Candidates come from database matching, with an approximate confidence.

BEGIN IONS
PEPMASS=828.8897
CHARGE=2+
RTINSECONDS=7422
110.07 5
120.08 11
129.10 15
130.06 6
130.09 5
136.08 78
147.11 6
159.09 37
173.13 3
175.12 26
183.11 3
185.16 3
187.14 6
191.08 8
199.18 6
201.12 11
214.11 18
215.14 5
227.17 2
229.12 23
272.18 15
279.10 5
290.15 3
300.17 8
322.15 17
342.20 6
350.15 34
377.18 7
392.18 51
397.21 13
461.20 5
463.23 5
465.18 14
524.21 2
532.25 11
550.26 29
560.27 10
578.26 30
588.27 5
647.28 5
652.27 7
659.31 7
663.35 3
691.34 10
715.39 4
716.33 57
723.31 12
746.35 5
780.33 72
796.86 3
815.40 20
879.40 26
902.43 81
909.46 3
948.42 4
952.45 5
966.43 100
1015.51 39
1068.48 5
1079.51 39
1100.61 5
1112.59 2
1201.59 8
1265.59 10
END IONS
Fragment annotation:
| m/z | ion |
|---|---|
| 175.12 | y1 +R |
| 290.15 | y2 +D |
| 377.18 | y3 +S |
| 524.21 | y4 +M[Oxidation] |
| 652.27 | y5 +Q |
| 723.31 | y6 +A |
| 780.33 | y7 +G |
| 879.40 | y8 +V |
| 966.43 | y9 +S |
| 1079.51 | y10 +I |
| 1265.59 | y11 +W |
| 229.12 | b2 +LD |
| 392.18 | b3 +Y |
| 578.26 | b4 +W |
| 691.34 | b5 +I |
| 588.27 | y5-CH4SO |
| 659.31 | y6-CH4SO |
| 716.33 | y7-CH4SO |
| 815.40 | y8-CH4SO |
| 902.43 | y9-CH4SO |
| 948.42 | y9-H2O |
| 1015.51 | y10-CH4SO |
| 1201.59 | y11-CH4SO |
| 201.12 | a2 |
| 550.26 | a4 |
| 663.35 | a5 |
| 272.18 | int. WI-CO |
| 279.10 | int. DY |
| 300.17 | int. WI |
| 322.15 | int. YW-CO |
| 350.15 | int. YW |
| 463.23 | int. YWI |
| 465.18 | int. DYW |
| 136.08 | immonium Y |
| 159.09 | immonium W |
Sequences that fit:
  LDYWISVGAQM[Oxidation]SDR	near certain, 99%
Precursor error: +2.1 ppm
Neutral mass: 1655.765 Da
Order not shown by the fragments: L1-D2

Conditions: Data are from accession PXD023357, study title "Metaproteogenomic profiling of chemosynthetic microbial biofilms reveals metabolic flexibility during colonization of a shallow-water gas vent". Sample details: organism: microbial mat metagenome (Epsilon- and Gammaproteobacteria); material: filamentous microbial biofilm; setting: shallow-water marine gas vent, about 3 m depth; extract: total protein, Laemmli buffer and urea, in-gel trypsin digest; method: label-free nanoLC-MS/MS, C18, Q Exactive HF, data-dependent acquisition. Proteolytic enzyme: trypsin.